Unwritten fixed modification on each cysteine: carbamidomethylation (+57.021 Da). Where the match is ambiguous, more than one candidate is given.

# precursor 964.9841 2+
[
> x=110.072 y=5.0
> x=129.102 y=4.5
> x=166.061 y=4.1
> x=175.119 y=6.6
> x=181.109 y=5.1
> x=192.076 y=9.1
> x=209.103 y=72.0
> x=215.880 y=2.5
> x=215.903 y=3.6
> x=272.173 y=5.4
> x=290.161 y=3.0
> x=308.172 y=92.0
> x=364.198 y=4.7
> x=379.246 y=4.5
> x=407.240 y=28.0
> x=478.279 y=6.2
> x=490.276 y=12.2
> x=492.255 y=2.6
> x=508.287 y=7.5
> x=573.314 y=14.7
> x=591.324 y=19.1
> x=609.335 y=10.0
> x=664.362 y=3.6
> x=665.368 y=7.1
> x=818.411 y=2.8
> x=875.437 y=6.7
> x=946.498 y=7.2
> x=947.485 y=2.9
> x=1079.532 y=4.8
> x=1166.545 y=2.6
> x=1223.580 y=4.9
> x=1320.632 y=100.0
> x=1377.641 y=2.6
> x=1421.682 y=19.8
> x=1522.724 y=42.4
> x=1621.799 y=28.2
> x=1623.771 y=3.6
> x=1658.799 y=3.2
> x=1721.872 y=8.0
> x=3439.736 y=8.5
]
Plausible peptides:
* AHVVTTPGSGFGPGGEGFVR (99%)
PTMs: none
Elemental formula: C86H129N25O26
Intensity explained: 83%
Bonds covered: 11 of 19
Stretches of unproven order: A1-H2, G8-S9, G10-F11, P13-E16, G17-V19
Fragment matches: 110.072 imm(H); 175.119 y(1); 181.109 a(2); 209.103 b(2); 290.161 b(3)-H2O; 308.172 b(3); 379.246 a(4); 407.240 b(4); 478.279 y(4); 490.276 b(5)-H2O; 508.287 b(5); 591.324 b(6)-H2O; 609.335 b(6); 818.411 y(8); 875.437 y(9); 1079.532 y(11); 1223.580 y(13); 1320.632 y(14); 1421.682 y(15); 1522.724 y(16); 1621.799 y(17)

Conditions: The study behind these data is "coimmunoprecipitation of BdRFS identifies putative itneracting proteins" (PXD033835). The biological material was derived from Brachypodium distachyon. Recorded for this sample: material: leaf; health: healthy; extract: co-immunoprecipitation eluate, in-gel trypsin digest. Peptides were produced with trypsin as the protease. The mass spectrometer used for acquisition was Q Exactive HF. Charge deconvolution was applied to those fragments whose charge was readable.